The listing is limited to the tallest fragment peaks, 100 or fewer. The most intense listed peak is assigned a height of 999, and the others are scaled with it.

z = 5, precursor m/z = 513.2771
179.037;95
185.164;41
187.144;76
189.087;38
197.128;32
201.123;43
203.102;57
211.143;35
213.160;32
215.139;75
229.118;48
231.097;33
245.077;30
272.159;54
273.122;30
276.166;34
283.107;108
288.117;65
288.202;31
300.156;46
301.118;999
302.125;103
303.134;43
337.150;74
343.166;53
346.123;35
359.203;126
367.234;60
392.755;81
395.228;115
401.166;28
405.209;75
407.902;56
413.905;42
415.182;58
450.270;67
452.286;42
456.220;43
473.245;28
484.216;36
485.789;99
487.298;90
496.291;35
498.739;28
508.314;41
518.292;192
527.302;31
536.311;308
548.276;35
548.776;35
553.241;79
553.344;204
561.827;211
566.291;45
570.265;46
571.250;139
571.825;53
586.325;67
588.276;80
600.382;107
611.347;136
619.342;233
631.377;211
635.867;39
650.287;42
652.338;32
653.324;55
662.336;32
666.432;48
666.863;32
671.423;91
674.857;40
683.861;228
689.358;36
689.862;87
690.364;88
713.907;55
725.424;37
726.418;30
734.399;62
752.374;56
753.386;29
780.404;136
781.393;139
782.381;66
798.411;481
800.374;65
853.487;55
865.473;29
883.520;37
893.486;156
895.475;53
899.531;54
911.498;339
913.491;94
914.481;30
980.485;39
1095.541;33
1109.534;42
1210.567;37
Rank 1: ITEDLWTHVVEPATADLALKPSR, confident, 99%
Molecular formula: C115H184N30O36
Precursor error: +0.1 ppm
Intensity explained: 20%
Observed mass: 2561.349 Da
Stretches of unproven order: I1-T2, E3-H8, V10-E11, P21-R23
Peak annotations: 187.144 is a2, 197.128 is b2-H2O, 215.139 is b2, 359.203 is y3, 392.755 is y7++, 413.905 is y12+++, 450.270 is y8++, 485.789 is y9++, 487.298 is y4, 498.739 is b8++, 527.302 is y10-H2O++, 536.311 is y10++, 548.276 is b9++, 548.776 is b9++ M+1, 571.825 is y11++, 600.382 is y5, 611.347 is y12-H2O++, 653.324 is b11-H2O++, 662.336 is b11++, 671.423 is y6, 734.399 is y14++, 899.531 is y8, 1095.541 is b9

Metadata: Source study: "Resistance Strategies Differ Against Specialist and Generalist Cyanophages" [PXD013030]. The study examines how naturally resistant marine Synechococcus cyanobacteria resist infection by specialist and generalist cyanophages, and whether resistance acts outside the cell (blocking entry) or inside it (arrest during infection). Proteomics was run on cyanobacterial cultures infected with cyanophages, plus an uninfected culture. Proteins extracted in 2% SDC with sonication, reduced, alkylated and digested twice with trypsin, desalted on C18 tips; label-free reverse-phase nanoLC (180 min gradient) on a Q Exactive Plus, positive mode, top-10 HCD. Sample conditions: organism: Synechococcus; treatment: uninfected. Proteolysis: trypsin. The technique used to fragment the peptides was HCD.